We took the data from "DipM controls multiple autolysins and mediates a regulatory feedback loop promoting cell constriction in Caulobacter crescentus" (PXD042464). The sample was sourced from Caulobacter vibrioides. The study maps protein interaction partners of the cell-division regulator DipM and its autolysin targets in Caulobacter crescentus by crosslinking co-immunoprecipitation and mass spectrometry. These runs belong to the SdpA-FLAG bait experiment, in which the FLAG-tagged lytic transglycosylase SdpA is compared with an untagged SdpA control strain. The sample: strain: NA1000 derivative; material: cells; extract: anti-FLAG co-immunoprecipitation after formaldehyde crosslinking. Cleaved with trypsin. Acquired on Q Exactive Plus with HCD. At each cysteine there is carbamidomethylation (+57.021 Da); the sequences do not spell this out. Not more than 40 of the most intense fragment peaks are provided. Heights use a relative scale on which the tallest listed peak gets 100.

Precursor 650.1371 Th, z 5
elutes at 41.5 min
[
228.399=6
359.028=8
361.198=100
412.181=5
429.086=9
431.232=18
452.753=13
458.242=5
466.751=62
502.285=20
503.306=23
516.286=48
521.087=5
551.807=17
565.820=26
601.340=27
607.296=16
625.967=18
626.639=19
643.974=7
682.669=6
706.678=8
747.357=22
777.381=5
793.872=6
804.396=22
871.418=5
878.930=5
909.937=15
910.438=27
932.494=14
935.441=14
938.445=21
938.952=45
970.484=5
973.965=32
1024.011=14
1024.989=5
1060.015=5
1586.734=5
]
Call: VGVKHPDQAVVAVAGPIDHGQVHMTNLDWR [highly likely, 90%]
Mods: none | Chemical formula: C143H224N44O41S | Precursor error: -0.8 ppm | Share of listed intensity explained: 75% | Cleavages seen: 12 of 29 | Source protein: Glucokinase (glk, B8GXA8) | Organism: Caulobacter vibrioides | Observed mass: 3245.649 Da | Residues whose order the peaks leave open: V1-Q8, P16-D18, H19-H23, T25-D28, W29-R30
Annotated peaks: 361.198 y2, 412.181 internal PDQA, 431.232 b8++, 458.242 b9-NH3++, 466.751 b9++, 503.306 b5-H2O, 516.286 b10++, 565.820 b11++, 601.340 b12++, 625.967 y16+++, 682.669 y18+++, 747.357 y12++, 804.396 y6, 909.937 y15++, 910.438 y15++ M+1, 932.494 b9, 935.441 y7, 938.445 y16++, 938.952 y16++ M+1, 973.965 y17++